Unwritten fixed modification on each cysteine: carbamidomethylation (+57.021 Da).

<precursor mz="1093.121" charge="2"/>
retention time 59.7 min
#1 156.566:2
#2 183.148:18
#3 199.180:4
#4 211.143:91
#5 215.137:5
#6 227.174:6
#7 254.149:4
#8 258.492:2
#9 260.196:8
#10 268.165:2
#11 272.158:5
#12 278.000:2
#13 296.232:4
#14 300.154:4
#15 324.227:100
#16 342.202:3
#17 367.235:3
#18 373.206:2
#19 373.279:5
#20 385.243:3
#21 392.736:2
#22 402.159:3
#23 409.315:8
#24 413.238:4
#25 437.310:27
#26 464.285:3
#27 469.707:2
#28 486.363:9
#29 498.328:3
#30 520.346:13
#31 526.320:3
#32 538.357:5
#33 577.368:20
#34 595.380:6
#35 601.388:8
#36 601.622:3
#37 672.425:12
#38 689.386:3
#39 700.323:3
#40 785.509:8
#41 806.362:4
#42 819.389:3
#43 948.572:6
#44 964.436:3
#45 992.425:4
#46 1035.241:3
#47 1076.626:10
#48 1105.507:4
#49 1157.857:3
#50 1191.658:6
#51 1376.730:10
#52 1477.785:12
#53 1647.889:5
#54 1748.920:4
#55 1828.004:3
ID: [+26.0157]-IALITGITGQDGAYLADLLLK
Certainty: 0.90
Theoretical neutral mass: 2184.2406 Da
Bonds covered: 16 of 20
Species: Flavobacterium johnsoniae
Observed mass: 2184.227 Da
Residues the ladder does not order: I1-A2, G9-Q10, G12-A13, L20-K21
Fragment ions: y2 = 260.20 | y3 = 373.28 | y4 = 486.36 | y5 = 601.39 | y6 = 672.43 | y7 = 785.51 | y8 = 948.57 | y10 = 1076.63 | y11 = 1191.66 | y13 = 1376.73 | y14 = 1477.79 | y16 = 1647.89 | y17 = 1748.92 | b2 = 211.14 | b3 = 324.23 | b4 = 437.31 | b5 = 538.36 | b6 = 595.38 | b5-H2O = 520.35 | b6-H2O = 577.37 | a2 = 183.15 | a3 = 296.23 | a4 = 409.32 | LI-CO internal = 199.18 | IT internal = 215.14 | LI internal = 227.17 | ITG-H2O internal = 254.15 | ITG internal = 272.16 | LAD internal = 300.15 | DLL internal = 342.20 | TGIT internal = 373.21 | LITG internal = 385.24 | TGQD internal = 402.16 | LADL internal = 413.24

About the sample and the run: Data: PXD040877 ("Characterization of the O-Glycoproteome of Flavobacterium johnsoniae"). Organism: Flavobacterium johnsoniae UW101. Sample details: strain: UW101; material: soluble fraction; extract: SDS-PAGE gel bands, trypsin digest. The digesting enzyme was trypsin. The mass spectrometer used for acquisition was Orbitrap Fusion Lumos.